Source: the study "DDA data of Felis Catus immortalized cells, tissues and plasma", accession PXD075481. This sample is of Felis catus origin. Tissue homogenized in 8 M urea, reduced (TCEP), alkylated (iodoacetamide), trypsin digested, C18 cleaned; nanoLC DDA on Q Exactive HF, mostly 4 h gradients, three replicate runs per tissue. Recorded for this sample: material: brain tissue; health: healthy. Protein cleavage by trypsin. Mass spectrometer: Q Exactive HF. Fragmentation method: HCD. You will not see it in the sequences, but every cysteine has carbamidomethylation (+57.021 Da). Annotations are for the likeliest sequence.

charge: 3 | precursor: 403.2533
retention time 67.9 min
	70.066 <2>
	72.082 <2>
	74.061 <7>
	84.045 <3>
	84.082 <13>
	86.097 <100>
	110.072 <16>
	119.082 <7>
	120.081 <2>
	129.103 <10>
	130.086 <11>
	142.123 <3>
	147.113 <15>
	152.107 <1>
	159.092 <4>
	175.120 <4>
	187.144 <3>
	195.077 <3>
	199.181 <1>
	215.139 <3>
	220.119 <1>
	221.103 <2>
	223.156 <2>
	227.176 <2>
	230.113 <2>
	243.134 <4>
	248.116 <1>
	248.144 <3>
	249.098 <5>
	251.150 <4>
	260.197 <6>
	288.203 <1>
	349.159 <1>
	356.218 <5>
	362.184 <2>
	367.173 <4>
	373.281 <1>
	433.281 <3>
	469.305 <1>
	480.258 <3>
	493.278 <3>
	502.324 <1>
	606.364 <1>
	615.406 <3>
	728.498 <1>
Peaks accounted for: 147.113 = y1 | 74.061 = y1^2 | 260.197 = y2 | 373.281 = y3 | 187.144 = y3^2 | 502.324 = y4 | 615.406 = y5 | 728.498 = y6 | 433.281 = y7^2 | 215.139 = b2 | 480.258 = b4 | 129.103 = y1-H2O | 130.086 = y1-NH3 | 199.181 = LL-CO internal | 223.156 = HL-CO internal | 227.176 = LL internal | 230.113 = TQ internal | 243.134 = LE internal | 251.150 = HL internal | 356.218 = LLE internal | 367.173 = TQH internal | 469.305 = LLEL internal | 493.278 = HLLE internal | 84.045 = imm(E-H2O) | 84.082 = imm(K-NH3) | 86.097 = imm(L/I) | 110.072 = imm(H)
Leading candidate: LTQHLLELLK, 0.99
Modifications: none
Formula: C56H98N14O15
Calculated monoisotopic mass: 1206.7336 Da
From protein: Thioesterase domain-containing protein (ACOT13, A0ABI7ZDU6)
Protein positions: 4-13
Taxon: Felis catus
Neutral mass: 1206.738 Da
Stretches of unproven order: L1-T2